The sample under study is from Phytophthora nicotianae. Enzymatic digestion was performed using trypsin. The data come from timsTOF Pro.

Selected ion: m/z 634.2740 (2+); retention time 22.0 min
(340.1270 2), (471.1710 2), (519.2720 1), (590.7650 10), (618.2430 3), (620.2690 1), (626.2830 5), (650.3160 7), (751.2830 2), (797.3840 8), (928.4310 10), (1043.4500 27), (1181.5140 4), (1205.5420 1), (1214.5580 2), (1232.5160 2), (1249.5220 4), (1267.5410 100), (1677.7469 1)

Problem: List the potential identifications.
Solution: SHDMFMC[Carbamidomethyl]ALR - 99%

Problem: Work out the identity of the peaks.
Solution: b3 at 340.13; b4 at 471.17; y4 at 519.27; y9++ at 590.77; b5 at 618.24; y5 at 650.32; y6 at 797.38; y7 at 928.43; y8 at 1043.45; p at 1267.54

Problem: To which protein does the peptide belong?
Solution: Uncharacterized protein (AM587_10009344, W2NBK9), residues 99 to 108 (not unique: other genes encoding it, 1).

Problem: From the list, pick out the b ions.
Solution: b3, b4 and b5.

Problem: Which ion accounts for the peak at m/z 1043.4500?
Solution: m/z 1043.4500: y8, the last 8 residues (DMFMCALR), charge 1+.

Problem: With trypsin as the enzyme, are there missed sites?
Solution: No missed sites.